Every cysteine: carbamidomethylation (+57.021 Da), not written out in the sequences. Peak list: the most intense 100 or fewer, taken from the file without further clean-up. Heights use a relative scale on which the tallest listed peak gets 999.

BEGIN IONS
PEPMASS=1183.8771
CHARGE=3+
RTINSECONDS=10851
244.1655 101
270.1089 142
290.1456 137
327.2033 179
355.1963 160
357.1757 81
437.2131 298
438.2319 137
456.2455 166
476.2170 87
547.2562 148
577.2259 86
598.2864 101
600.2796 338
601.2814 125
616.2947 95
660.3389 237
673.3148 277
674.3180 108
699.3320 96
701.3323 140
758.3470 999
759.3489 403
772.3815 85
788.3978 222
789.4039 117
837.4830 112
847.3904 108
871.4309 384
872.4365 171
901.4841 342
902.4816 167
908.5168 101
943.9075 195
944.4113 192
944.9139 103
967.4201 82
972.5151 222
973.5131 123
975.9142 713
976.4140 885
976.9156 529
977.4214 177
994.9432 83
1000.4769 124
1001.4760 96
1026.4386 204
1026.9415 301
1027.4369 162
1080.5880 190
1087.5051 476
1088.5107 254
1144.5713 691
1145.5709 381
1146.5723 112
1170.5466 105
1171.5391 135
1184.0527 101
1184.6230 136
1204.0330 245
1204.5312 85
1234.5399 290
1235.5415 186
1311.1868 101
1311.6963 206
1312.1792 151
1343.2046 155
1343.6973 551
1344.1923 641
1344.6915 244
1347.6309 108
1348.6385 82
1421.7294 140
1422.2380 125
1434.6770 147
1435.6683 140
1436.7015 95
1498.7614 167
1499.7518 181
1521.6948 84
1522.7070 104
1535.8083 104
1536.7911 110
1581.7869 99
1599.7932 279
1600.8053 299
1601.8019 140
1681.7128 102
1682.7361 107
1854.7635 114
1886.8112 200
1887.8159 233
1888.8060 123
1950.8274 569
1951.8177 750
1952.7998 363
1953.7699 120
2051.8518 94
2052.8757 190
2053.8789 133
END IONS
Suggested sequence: M(ox)KEAALQIAGDPSGITPGDCSSLM(ox)SEIGTYFDR, confident, 99%
Elemental formula: C149H237N39O55S3
Intensity explained: 67%
Cleavages seen: 22 of 32
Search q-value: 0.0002
Measured neutral mass: 3548.609 Da
Order not fixed by the main ion series: M1-A4, G10-D11, P12-I15, P17-D19, D32-R33
Matched peaks: internal GDP = 270.1089, y2 = 290.1456, internal PSGI = 355.1963, internal IAGD = 357.1757, y3 = 437.2131, internal PSGIT = 456.2455, b4 = 476.2170, b5 = 547.2562, y4 = 600.2796, y4 isotope = 601.2814, b6 = 660.3389, y5 = 701.3323, y6 = 758.3470, y6 isotope = 759.3489, b7 = 788.3978, b7 isotope = 789.4039, b8-64 = 837.4830, y7 = 871.4309, y7 isotope = 872.4365, b8 = 901.4841, b8 isotope = 902.4816, b9-64 = 908.5168, b9 = 972.5151, b9 isotope = 973.5131, y17^2 = 975.9142, y17^2 isotope = 976.4140, y17^2 2nd isotope = 976.9156, y17^2 3rd isotope = 977.4214, y8 = 1000.4769, y8 isotope = 1001.4760, y18^2 = 1026.4386, y18^2 isotope = 1026.9415, y18^2 2nd isotope = 1027.4369, y9 = 1087.5051, y9 isotope = 1088.5107, b11 = 1144.5713, b11 isotope = 1145.5709, b11 2nd isotope = 1146.5723, y10-64 = 1170.5466, y10 = 1234.5399, y10 isotope = 1235.5415, y11 = 1347.6309, y11 isotope = 1348.6385, y12 = 1434.6770, y12 isotope = 1435.6683, b15 = 1498.7614, b15 isotope = 1499.7518, y13 = 1521.6948, y13 isotope = 1522.7070, b16-64 = 1535.8083, b16-18 = 1581.7869, b16 = 1599.7932, b16 isotope = 1600.8053, b16 2nd isotope = 1601.8019, y14 = 1681.7128, y17 = 1950.8274, y17 isotope = 1951.8177, y18 = 2051.8518

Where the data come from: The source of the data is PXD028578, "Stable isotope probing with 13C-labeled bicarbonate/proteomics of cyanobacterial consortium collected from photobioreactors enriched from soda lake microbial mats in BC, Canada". Origin (species): Phormidium sp. OSCR. Proteolysis was carried out with trypsin. Spectra from Q Exactive, fragmentation method HCD.